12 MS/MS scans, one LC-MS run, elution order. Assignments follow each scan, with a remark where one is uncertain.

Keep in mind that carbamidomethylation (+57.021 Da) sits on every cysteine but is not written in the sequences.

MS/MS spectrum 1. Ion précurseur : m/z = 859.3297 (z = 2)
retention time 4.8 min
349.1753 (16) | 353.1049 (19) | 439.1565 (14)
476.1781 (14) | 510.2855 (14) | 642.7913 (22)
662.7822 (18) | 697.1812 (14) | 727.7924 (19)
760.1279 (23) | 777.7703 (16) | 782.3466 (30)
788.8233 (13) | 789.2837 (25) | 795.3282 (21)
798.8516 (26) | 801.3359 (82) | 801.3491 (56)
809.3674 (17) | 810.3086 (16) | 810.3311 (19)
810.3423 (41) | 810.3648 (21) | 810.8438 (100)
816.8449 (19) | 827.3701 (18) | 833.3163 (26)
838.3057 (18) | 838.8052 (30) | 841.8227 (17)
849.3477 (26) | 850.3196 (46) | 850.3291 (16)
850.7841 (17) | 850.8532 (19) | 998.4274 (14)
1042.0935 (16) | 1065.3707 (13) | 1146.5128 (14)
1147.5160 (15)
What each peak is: y8 (782.3466), precursor-H3PO4^2 (810.3423), precursor-H2O^2 (850.3291)
Proposed sequence: GSSSSS[+79.9663]PEHSASSDSTK (15%); GSSSS[+79.9663]SPEHSASSDSTK (10%); GSSS[+79.9663]SSPEHSASSDSTK (10%); GSS[+79.9663]SSSPEHSASSDSTK (5%)

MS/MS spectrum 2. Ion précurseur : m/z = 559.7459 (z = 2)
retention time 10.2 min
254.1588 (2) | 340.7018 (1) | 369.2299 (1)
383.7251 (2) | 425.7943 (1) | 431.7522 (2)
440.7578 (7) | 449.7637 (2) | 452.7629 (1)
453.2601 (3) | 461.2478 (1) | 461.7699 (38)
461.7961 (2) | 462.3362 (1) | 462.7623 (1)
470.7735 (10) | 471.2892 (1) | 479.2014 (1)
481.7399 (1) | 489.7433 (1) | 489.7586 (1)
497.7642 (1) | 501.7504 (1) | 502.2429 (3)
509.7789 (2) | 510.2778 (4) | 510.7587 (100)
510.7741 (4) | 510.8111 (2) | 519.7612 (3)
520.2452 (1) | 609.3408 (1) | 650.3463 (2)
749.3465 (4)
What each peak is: y2-H2O (254.1588), b6-H3PO4 (749.3465), precursor-H3PO4^2 (510.7587)
Proposed sequence: S[+79.9663]RSIS[+79.9663]RPR (35%); S[+79.9663]RS[+79.9663]ISRPR (20%)

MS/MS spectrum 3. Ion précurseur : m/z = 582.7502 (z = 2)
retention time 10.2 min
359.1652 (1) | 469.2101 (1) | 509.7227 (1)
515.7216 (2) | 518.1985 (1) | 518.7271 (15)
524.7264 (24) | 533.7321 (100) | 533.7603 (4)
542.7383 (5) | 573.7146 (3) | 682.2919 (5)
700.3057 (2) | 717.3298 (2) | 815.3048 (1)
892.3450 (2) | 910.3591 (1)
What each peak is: y7-NH3^2 (509.7227), precursor-H3PO4^2 (533.7603)
Proposed sequence: ET[+79.9663]HRDRDR (60%)

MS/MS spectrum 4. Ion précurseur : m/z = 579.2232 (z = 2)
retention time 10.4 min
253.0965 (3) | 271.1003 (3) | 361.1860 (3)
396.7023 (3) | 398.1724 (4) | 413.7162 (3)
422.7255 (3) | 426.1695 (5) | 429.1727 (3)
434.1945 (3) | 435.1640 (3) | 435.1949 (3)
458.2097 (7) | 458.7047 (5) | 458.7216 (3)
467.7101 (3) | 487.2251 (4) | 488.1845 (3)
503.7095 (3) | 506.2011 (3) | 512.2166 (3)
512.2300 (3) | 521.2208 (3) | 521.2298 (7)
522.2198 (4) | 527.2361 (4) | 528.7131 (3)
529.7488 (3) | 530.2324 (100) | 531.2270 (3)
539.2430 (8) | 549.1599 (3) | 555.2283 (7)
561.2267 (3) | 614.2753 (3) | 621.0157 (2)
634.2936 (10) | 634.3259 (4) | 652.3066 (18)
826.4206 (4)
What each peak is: y3 (361.1860), y6 (652.3066), y5-H2O (487.2251), y6-H2O (634.2936), y9-H3PO4^2 (458.2097), b4-H3PO4 (271.1003), b6-H3PO4 (555.2283), precursor-H3PO4^2 (530.2324)
Proposed sequence: SGS[+79.9663]GHFGSGER (50%); SGSGHFGS[+79.9663]GER (45%)
Protein match: Homeobox protein Hox-A5 (HOXA5, P20719)
Location: 59-69
Protein's organism: Homo sapiens

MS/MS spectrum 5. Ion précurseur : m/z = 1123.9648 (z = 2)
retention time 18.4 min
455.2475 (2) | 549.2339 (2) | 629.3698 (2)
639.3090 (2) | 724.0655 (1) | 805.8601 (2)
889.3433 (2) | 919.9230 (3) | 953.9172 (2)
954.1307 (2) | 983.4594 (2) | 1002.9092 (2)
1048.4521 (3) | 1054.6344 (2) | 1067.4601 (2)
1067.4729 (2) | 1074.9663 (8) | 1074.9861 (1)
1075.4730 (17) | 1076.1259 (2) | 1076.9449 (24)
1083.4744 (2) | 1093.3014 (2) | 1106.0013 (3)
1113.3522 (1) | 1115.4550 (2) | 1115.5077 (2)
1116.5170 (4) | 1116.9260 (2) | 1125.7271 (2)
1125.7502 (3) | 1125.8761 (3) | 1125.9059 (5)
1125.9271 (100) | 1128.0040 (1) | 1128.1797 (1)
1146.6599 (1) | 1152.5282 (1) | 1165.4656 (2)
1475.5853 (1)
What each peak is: y6 (639.3090), y11 (1083.4744), y19^2 (1002.9092), b7 (889.3433), y19-H3PO4^2 (953.9172), b14-H2O (1475.5853), precursor-H3PO4^2 (1074.9663), precursor-NH3^2 (1115.4550), precursor-H3PO4^2 iso1 (1075.4730)
Proposed sequence: LES[+79.9663]IDNHSSTGGQSDQGYGSK (35%); LESIDNHS[+79.9663]STGGQSDQGYGSK (10%); LESIDNHSST[+79.9663]GGQSDQGYGSK (5%); LESIDNHSS[+79.9663]TGGQSDQGYGSK (5%)

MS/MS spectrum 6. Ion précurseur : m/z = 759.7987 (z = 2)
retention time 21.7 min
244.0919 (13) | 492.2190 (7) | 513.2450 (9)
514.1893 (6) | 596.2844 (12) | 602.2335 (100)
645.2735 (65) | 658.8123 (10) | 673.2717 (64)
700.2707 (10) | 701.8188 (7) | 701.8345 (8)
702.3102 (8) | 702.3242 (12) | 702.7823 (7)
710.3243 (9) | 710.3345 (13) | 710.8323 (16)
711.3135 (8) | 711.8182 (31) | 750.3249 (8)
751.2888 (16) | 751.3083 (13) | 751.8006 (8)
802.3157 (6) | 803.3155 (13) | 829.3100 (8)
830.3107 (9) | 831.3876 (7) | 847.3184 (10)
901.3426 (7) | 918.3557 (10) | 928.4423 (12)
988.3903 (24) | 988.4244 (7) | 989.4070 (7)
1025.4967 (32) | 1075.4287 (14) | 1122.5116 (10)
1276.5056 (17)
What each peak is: y4 (602.2335), y5 (673.2717), y6 (802.3157), y7 (988.3903), y8 (1075.4287), y11 (1276.5056), y12^2 (702.7823), b6-NH3 (514.1893), b7-NH3 (700.2707), b8-NH3 (829.3100), precursor-NH3^2 (751.2888)
Proposed sequence: NQGGSSWEAPY[+79.9663]SR (90%)
Calculated monoisotopic mass: 1517.5936 Da
Bonds covered: 7 of 12
Protein match: DBIRD complex subunit ZNF326 (ZNF326, Q5BKZ1)
Location: 126-138
Protein's organism: Homo sapiens
Residues the ladder does not order: G3-S5, P10-R13

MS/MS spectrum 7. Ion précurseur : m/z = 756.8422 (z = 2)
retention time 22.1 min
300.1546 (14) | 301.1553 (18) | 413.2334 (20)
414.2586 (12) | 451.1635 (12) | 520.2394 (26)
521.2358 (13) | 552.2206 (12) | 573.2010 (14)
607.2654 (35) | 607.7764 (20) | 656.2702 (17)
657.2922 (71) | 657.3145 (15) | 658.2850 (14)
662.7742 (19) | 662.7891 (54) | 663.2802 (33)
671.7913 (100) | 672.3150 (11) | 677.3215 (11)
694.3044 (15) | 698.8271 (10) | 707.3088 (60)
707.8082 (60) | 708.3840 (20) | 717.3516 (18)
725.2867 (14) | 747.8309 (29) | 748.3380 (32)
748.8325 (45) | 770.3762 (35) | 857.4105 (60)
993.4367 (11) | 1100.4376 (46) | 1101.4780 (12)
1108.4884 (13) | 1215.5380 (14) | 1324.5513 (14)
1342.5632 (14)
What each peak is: y5 (520.2394), y6 (657.2922), y7 (770.3762), y8 (857.4105), y9 (1100.4376), y10^2 (607.2654), y11 (1342.5632), y11^2 (671.7913), y12^2 (707.3088), b3 (300.1546), b4 (413.2334), b5 (656.2702), b8 (993.4367), y11-H2O (1324.5513), y11-NH3^2 (663.2802), b6-H2O (725.2867), precursor-H2O^2 (747.8309), y12^2 iso1 (707.8082), precursor-H2O^2 iso1 (748.3380)
Proposed sequence: VAELY[+79.9663]SIHNSGDK (99%)
Calculated monoisotopic mass: 1511.6657 Da
Bonds covered: 8 of 12
Protein match: Cytospin-A (SPECC1L, Q69YQ0)
Location: 590-602
Protein's organism: Homo sapiens
Residues the ladder does not order: N9-K13

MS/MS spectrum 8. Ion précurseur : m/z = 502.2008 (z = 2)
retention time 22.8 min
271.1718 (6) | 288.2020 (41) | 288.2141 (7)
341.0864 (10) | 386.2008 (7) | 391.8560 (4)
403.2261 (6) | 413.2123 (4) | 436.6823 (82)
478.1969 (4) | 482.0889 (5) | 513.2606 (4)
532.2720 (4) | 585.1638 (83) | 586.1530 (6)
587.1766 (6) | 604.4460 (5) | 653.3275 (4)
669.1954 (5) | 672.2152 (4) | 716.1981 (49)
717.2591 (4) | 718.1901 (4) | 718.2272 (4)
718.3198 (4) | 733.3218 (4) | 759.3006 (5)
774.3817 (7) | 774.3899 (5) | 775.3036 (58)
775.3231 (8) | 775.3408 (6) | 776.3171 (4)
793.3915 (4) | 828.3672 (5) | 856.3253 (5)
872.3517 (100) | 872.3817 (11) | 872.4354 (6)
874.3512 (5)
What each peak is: y2 (288.2020), y3 (403.2261), y4 (532.2720), y5 (775.3036), y6 (872.3517), y6^2 (436.6823), b5 (716.1981), y3-NH3 (386.2008), internal-PY[+79.9663] (341.0864)
Proposed sequence: MPY[+79.9663]EDIR (99%)
Calculated monoisotopic mass: 1002.3882 Da
Bonds covered: 5 of 6
Protein match: Protein diaphanous homolog 2 (DIAPH2, O60879)
Location: 726-732
Protein's organism: Homo sapiens
Residues the ladder does not order: I6-R7

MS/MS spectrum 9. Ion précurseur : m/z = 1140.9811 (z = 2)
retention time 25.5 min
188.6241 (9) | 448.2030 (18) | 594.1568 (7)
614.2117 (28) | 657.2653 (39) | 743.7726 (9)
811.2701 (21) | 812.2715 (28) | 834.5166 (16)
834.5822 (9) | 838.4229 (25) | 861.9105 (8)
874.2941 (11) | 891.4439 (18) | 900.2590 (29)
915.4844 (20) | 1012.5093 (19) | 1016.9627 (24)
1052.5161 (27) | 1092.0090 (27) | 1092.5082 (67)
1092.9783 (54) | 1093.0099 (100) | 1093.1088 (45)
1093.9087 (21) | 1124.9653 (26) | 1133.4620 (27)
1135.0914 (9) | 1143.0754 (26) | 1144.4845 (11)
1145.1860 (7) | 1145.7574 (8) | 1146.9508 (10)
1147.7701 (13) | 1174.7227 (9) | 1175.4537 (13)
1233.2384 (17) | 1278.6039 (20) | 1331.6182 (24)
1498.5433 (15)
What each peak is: y10 (1052.5161), y12 (1278.6039), b4 (614.2117), y8-NH3 (891.4439), precursor-H3PO4^2 (1092.0090), precursor-H3PO4^2 iso1 (1092.5082), precursor-H3PO4^2 iso2 (1093.0099)
Proposed sequence: IY[+79.9663]QEEEMPESGAGSEFNRK (60%)

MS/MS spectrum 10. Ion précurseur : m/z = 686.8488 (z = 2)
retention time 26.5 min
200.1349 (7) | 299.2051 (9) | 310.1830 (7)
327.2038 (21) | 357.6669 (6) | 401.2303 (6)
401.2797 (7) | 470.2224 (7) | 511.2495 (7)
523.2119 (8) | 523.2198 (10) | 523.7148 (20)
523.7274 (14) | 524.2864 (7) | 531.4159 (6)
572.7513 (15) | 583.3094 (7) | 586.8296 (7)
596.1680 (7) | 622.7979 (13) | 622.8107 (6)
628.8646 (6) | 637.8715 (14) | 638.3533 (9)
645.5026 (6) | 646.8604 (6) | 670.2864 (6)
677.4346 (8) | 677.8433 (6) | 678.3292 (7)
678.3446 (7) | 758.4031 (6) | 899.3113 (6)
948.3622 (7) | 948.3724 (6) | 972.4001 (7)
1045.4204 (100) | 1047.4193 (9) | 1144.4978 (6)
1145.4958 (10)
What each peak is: y3 (401.2797), y9^2 (622.7979), b7 (972.4001), precursor-H3PO4^2 (637.8715), precursor-H2O^2 (677.8433), precursor-NH3^2 (678.3292), precursor-H2O^2 iso1 (678.3446)
Proposed sequence: KKDY[+79.9663]EVELLR (60%)

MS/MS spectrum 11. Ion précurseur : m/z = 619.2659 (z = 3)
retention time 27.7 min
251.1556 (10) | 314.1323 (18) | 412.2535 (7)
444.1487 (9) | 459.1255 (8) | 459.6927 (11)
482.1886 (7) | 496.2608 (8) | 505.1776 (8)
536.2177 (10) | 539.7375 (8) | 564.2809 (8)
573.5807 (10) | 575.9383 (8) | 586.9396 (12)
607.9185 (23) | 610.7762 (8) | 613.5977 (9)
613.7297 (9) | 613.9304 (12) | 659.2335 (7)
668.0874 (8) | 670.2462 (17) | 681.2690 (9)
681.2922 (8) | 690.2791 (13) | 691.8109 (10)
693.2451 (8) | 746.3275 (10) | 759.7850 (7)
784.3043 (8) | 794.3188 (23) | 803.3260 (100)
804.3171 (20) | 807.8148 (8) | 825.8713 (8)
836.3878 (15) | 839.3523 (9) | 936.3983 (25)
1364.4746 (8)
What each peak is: y6 (839.3523), y7 (936.3983), y10^2 (690.2791), y12^2 (803.3260), y13^3 (573.5807), b2 (251.1556), b5 (564.2809), y10-H2O^2 (681.2690), y12-H2O^2 (794.3188), precursor-NH3^3 (613.5977), internal-PHTY[+79.9663]N (693.2451), precursor-NH3^3 iso1 (613.9304)
Proposed sequence: HLPESLY[+79.9663]PHTY[+79.9663]NPK (90%)
Calculated monoisotopic mass: 1854.7743 Da
Bonds covered: 6 of 13
Protein match: DNA topoisomerase 2-binding protein 1 (TOPBP1, Q92547)
Location: 983-996
Protein's organism: Homo sapiens
Residues the ladder does not order: P3-E4, L6-Y7, H9-K14

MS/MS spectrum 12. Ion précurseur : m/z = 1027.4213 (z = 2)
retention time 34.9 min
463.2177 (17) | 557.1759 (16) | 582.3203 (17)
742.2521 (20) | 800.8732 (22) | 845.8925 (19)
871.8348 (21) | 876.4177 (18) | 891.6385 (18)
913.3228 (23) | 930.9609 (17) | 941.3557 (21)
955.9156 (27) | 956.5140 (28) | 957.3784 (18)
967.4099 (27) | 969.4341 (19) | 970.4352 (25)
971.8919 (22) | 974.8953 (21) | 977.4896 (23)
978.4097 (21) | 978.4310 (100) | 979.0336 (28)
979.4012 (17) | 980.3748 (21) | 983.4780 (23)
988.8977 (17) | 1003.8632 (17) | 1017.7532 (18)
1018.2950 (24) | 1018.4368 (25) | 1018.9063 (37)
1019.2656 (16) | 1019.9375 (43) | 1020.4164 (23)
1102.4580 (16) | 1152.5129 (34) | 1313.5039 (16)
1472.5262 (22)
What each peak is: y4 (463.2177), y12 (1472.5262), b5 (582.3203), b9 (1152.5129), precursor-H3PO4^2 (978.4310), precursor-H2O^2 (1018.4368), precursor-NH3^2 (1018.9063)
Proposed sequence: LPEIEEYYDGNTS[+79.9663]SNSR (20%); LPEIEEYY[+79.9663]DGNTSSNSR (10%); LPEIEEYYDGNTSS[+79.9663]NSR (10%); LPEIEEYYDGNTSSNS[+79.9663]R (10%)

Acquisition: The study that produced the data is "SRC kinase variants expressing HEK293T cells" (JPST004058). Sampled organism(s): Homo sapiens. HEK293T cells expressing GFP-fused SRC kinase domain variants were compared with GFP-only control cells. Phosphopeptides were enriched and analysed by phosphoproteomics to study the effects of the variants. Recorded for this sample: strain: HEK293T; material: cell lysate; extract: TiO2 phosphopeptide enrichment. Protein cleavage by trypsin.